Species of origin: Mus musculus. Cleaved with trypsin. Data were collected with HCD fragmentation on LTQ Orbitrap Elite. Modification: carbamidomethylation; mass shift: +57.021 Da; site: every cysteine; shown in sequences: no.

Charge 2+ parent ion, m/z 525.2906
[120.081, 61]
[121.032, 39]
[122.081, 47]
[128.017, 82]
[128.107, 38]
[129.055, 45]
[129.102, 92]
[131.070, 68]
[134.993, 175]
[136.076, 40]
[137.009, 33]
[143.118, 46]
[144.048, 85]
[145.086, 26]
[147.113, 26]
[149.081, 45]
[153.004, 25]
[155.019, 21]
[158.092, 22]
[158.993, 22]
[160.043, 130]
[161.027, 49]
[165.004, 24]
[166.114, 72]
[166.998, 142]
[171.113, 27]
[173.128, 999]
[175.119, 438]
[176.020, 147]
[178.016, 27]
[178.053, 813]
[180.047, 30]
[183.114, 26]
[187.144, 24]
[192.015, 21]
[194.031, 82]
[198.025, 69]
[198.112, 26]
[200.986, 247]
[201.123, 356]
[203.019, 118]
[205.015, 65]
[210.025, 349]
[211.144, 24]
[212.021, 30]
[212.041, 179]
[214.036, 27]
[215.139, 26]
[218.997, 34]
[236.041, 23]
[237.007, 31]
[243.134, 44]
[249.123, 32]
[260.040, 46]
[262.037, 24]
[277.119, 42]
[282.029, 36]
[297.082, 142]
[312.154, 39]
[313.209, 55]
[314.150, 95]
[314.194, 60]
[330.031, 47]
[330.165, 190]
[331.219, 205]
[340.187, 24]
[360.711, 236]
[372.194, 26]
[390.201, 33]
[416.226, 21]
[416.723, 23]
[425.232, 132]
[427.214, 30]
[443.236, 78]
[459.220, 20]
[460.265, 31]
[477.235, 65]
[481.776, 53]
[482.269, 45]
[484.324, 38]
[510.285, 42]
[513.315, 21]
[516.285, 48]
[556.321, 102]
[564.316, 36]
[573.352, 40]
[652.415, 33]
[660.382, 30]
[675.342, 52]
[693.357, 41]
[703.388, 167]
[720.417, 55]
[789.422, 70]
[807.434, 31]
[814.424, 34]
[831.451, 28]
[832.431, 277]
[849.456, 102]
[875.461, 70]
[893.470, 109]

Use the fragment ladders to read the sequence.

Precursor m/z = 525.2906, charge = 2+, neutral mass = 1048.567 Da.

y series from the C-terminal end, starting value H2O + H+ (19.018):
y1 175.119: +156.101 = R
y2 331.219: +156.100 = R
y3 460.265: +129.046 = E
y4 573.352: +113.087 = L/I
y5 720.417: +147.065 = F
y6 849.456: +129.039 = E
Remainder from the last y ion to MH+: 200.12 = maybe L/I + S, or T + V; order not shown

b series, reading in from the N-terminus, initial value a proton (1.007):
b2 201.123: +200.116 = maybe L/I + S, or T + V; order not shown
b3 330.165: +129.042 = E
b4 477.235: +147.070 = F
b? 875.461: +398.226 = residues left unassigned
(MH+ - H2O) less the final b ion: 156.10 = R

Reading, N- to C-terminus: <gap 200.116>EFLERR (unresolved stretches are given as masses). Any L could be I.

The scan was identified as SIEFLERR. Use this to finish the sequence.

Gap 200.116 -> SI (200.116)
Whole peptide: calculated 1048.567 Da, measured 1048.567.

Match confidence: almost certain, 99%
Ion assignments:
imm. F	120.081
y1-NH3+	158.092
a2+	173.128
y1+	175.119
b2-H2O+	183.114
b2+	201.123
internal IE-CO	215.139
internal IE	243.134
internal EF-CO	249.123
internal EF	277.119
b3-H2O+	312.154
y2-H2O+	313.209
y2-NH3+	314.194
b3+	330.165
y2+	331.219
y5++	360.711
internal IEF-H2O	372.194
internal IEF	390.201
y6-H2O++	416.226
y6-NH3++	416.723
y6++	425.232
y3-NH3+	443.236
b4-H2O+	459.220
y3+	460.265
b4+	477.235
y7++	481.776
precursor-H2O++	516.285
y4-NH3+	556.321
y4+	573.352
y5-NH3+	703.388
y5+	720.417
y6-H2O+	831.451
y6-NH3+	832.431
y6+	849.456
b7+	875.461